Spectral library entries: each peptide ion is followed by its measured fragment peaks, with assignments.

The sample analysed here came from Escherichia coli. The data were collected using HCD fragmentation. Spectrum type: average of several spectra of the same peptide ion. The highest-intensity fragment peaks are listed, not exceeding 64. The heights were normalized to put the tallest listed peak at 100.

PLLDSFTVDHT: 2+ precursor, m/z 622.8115
<pre>
(120.081,34) "imm F"
(127.087,12)
(129.102,41)
(130.087,40)
(136.076,32)
(141.102,6)
(143.118,9)
(147.113,42)
(155.081,16)
(159.091,5)
(169.097,9)
(171.113,8)
(173.092,7)
(173.129,8)
(175.119,27)
(183.149,100) "a2"
(185.092,4)
(185.128,6)
(185.164,5)
(186.123,12)
(187.108,7)
(187.144,5)
(199.071,8)
(199.181,10)
(201.123,17)
(211.144,65) "b2"
(215.140,7)
(218.150,13)
(225.098,22)
(227.175,6)
(229.118,7)
(233.165,6)
(239.114,31) "y2-H2O"
(249.123,3)
(253.093,8)
(257.125,21) "y2"
(265.118,7)
(288.203,72)
(310.149,19)
(324.228,7) "b3"
(330.130,6)
(354.140,6) "y3-H2O"
(372.151,14) "y3"
(383.194,4)
(439.255,9) "b4"
(471.220,7) "y4"
(572.274,8)
(709.848,7)
(722.356,6)
(731.370,28)
(745.346,12)
(767.359,56)
(767.860,61)
(806.375,11) "y7"
(921.395,12) "y8"
(1016.471,7) "y9-H2O"
(1034.476,22) "y9"
(1147.564,6) "y10"
</pre>
Conf.: 0.99